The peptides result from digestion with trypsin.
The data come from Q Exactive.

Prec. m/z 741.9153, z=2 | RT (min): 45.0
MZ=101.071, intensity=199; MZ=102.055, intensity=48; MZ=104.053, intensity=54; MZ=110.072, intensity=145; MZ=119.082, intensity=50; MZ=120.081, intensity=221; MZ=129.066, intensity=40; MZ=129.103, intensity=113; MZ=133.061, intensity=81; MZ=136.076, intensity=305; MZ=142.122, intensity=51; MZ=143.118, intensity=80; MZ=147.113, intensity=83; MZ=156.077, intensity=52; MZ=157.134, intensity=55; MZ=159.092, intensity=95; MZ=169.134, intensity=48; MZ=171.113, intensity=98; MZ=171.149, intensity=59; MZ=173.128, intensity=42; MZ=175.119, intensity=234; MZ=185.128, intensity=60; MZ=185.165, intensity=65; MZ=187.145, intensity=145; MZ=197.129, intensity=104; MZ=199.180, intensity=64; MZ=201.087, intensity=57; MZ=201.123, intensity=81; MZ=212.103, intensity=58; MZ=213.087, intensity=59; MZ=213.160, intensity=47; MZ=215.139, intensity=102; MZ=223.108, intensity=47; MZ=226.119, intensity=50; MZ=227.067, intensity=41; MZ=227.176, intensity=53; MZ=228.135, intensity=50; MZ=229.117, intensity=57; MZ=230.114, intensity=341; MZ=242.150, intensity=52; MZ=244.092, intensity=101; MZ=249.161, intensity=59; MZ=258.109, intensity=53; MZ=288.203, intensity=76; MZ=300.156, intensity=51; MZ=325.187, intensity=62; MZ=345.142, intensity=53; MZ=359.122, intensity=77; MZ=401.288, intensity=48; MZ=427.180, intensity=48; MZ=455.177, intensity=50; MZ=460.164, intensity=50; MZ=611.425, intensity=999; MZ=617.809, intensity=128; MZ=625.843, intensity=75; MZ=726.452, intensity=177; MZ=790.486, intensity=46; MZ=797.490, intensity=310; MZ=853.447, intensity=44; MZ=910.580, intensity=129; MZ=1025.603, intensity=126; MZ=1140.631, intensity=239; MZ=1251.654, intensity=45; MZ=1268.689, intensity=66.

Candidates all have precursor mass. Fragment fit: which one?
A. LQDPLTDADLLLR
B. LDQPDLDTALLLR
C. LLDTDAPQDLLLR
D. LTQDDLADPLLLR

The peptide is LTQDDLADPLLLR (D). Counting the matched b and y ions gives 4 for A, 4 for B, 4 for C and 11 for D.

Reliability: 0.99
Fragment ions: 175.119 = y1 | 288.203 = y2 | 401.288 = y3 | 611.425 = y5 | 726.452 = y6 | 797.490 = y7 | 910.580 = y8 | 1025.603 = y9 | 1140.631 = y10 | 1268.689 = y11 | 215.139 = b2 | 1251.654 = y11-17 | 625.843 = y11-18^2+ | 197.129 = b2-18 | 325.187 = b3-18 | 187.145 = a2 | 157.134 = internal LA-28 | 185.128 = internal LA | 199.180 = internal LL-28 | 201.123 = internal DL-28 | 212.103 = internal TQ-18 | 213.087 = internal DP | 227.176 = internal LL | 229.117 = internal DL | 230.114 = internal TQ | 244.092 = internal QD | 300.156 = internal DLA | 345.142 = internal TQD | 359.122 = internal QDD | 101.071 = imm Q